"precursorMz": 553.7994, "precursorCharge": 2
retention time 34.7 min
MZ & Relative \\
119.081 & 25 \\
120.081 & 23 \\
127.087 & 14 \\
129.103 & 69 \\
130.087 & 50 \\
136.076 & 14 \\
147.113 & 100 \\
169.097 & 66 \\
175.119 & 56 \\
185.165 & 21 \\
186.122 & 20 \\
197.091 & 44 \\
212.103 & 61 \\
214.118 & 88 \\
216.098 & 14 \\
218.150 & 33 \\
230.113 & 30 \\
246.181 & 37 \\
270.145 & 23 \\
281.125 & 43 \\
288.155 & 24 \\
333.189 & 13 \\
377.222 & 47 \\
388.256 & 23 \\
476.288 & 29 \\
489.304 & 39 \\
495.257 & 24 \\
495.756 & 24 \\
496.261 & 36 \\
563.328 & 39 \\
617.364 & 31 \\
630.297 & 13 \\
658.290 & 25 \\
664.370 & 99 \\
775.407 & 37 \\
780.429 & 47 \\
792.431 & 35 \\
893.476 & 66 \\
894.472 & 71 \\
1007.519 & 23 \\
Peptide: VNTQTSVMVK (firm)
Elemental formula: C46H83N13O16S | Share of listed intensity explained: 58% | Cleavages seen: 9 of 9 | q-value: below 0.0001 | Source protein: Beta-galactosidase (LOC101260450, A0A3Q7I5X6) | Protein positions: 411-420 | Species: Solanum lycopersicum | Measured neutral mass: 1105.584 Da | Order not shown by the fragments: none
Peak identities: y1+ = 147.113 | y6+ = 664.370 | b2+ = 214.118 | y1-H2O+ = 129.103 | y8+ = 893.476 | y1-NH3+ = 130.087 | y3+ = 377.222 | b2-NH3+ = 197.091 | y5+ = 563.328 | y2+ = 246.181 | y7-NH3+ = 775.407 | y7+ = 792.431 | TQ internal = 230.113 | y4+ = 476.288 | y9-H2O++ iso1 = 495.756 | y9-H2O++ = 495.257 | TSV internal = 288.155 | y9+ = 1007.519 | TSV-H2O internal = 270.145 | a2+ = 186.122 | NT internal = 216.098
Likely co-fragmented peptide: GGPNYQTGLAK, 2+, precursor 553.29. Ions: b3+ = 212.103 | y2+ = 218.150 | y4+ = 388.256 | y5+ = 489.304 | y6+ = 617.364 | y7+ = 780.429 | y8+ = 894.472

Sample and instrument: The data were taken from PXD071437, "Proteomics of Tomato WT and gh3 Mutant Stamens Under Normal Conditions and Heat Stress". In terms of species, the sample is from Solanum lycopersicum. Proteins were digested with trypsin. The measurements were made on Q Exactive.